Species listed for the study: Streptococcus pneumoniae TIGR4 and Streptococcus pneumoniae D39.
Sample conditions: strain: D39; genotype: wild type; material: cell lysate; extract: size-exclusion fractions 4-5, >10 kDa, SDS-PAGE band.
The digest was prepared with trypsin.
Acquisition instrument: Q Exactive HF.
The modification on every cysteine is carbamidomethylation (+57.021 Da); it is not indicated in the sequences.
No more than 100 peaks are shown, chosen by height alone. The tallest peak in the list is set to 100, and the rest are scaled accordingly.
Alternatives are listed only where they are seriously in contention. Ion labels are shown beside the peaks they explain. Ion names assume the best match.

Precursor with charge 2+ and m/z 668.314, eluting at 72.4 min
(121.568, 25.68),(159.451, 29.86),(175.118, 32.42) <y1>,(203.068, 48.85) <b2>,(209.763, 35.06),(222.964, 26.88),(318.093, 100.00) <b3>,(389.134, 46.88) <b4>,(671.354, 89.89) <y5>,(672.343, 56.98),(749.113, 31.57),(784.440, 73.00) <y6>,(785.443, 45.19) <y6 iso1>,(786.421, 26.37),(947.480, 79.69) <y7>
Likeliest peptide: SDDAYLFFTTR (99%)
Mods: none; Molecular formula: C61H86N14O20; Theoretical neutral mass: 1334.6143 Da; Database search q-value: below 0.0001; From protein: DNA gyrase subunit A (gyrA, P72524); Protein positions: 606-616; Precursor neutral mass: 1334.613 Da; Residues the ladder does not order: S1-D2, F7-T10